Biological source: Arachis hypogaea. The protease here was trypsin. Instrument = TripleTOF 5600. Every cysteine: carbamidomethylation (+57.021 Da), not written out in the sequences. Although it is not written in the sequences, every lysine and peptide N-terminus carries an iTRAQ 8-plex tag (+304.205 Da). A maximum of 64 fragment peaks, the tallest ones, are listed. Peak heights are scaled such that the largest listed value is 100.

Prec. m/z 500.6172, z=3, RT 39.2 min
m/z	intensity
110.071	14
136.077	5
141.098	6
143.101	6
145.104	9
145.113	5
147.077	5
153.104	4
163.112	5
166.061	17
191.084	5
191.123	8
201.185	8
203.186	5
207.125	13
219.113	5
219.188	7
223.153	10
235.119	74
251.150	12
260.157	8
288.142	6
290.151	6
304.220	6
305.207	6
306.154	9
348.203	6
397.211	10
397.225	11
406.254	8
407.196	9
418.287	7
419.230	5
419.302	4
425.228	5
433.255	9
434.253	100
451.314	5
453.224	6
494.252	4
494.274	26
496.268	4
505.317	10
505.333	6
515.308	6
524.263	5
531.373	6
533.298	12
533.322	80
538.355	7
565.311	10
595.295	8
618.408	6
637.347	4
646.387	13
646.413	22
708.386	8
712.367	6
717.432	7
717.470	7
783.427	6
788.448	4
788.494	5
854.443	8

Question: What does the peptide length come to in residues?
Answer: 11 amino acid residues.

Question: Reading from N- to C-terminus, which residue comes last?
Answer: Q, that is, glutamine.

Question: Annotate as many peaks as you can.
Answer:
110.071 → imm. H
147.077 → y1
207.125 → internal PH-CO
219.113 → internal AF
223.153 → internal HL-CO
235.119 → internal PH
251.150 → internal HL
260.157 → y2
290.151 → internal AAF
306.154 → internal APH
348.203 → internal PHL
397.225 → y3
406.254 → a1
419.230 → y8-NH3^2
434.253 → b1
453.224 → internal FAPH
494.274 → y4
505.333 → a2
515.308 → b2-H2O
533.322 → b2
565.311 → y5
618.408 → a3
646.413 → b3
712.367 → y6
717.432 → b4
783.427 → y7
788.494 → b5
854.443 → y8

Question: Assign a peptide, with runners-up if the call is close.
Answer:
* EVLAAFAPHLQ | 0.99

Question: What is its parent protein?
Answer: Nudix hydrolase 26 (DS421_19g662460, A0A6B9VE69), residues 191 to 201; it is shared, with other genes numbering 2.

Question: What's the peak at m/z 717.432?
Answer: Peak at m/z 717.432, assigned b4: the first 4 residues (EVLA), charge 1+.

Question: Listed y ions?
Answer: y1, y2, y3, y4, y5, y6, y7 and y8.